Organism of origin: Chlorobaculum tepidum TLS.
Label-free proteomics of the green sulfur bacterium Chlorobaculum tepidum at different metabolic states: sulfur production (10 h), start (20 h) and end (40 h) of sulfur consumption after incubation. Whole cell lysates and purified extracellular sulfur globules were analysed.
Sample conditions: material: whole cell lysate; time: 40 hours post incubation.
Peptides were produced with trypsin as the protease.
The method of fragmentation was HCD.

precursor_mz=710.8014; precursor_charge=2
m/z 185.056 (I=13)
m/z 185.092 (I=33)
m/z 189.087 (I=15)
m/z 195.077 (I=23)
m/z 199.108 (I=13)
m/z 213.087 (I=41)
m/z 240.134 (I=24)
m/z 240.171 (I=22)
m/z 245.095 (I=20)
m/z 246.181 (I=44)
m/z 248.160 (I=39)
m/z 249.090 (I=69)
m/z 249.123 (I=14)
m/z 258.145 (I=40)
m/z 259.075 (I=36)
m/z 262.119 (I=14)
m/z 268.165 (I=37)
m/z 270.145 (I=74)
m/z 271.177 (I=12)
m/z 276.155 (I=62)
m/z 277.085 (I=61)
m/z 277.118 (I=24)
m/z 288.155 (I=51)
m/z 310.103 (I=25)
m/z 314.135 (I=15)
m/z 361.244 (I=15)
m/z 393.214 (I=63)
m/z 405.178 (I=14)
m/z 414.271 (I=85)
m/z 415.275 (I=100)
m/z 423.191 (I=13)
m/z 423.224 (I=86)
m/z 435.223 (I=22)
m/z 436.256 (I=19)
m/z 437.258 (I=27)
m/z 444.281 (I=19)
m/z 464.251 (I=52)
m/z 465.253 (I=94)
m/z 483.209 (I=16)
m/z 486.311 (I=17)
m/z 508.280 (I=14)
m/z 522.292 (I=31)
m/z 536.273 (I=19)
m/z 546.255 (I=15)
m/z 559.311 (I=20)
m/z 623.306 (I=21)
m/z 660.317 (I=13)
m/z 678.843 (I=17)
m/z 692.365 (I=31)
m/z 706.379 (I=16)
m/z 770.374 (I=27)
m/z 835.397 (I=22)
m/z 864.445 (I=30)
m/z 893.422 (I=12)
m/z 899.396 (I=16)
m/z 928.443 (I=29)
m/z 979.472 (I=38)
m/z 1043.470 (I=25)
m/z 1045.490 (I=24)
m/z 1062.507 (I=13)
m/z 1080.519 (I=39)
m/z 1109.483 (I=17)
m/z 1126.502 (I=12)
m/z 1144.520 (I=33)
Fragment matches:
248.160	y2 +TK
361.244	y3 +I
508.280	y4 +M[Oxidation]
623.306	y5 +D
770.374	y6 +F
928.443	y8 +GT
1043.470	y9 +D
1144.520	y10 +T
277.085	b2 +M[Oxidation]E
444.281	y4-CH4SO
559.311	y5-CH4SO
706.379	y6-CH4SO
864.445	y8-CH4SO
979.472	y9-CH4SO
1080.519	y10-CH4SO
1126.502	y10-H2O
213.087	b2-CH4SO
259.075	b2-H2O
314.135	b3-CH4SO
249.090	a2
Peptide call: M[Oxidation]ETDGTFDM[Oxidation]ITK
Confidence: confident, 99%
Other possibilities: n/a
Molecular formula: C58H93N13O24S2
Calculated mass: 1419.5898 Da
Share of listed intensity explained: 30%
Backbone bonds with an ion: 8 of 11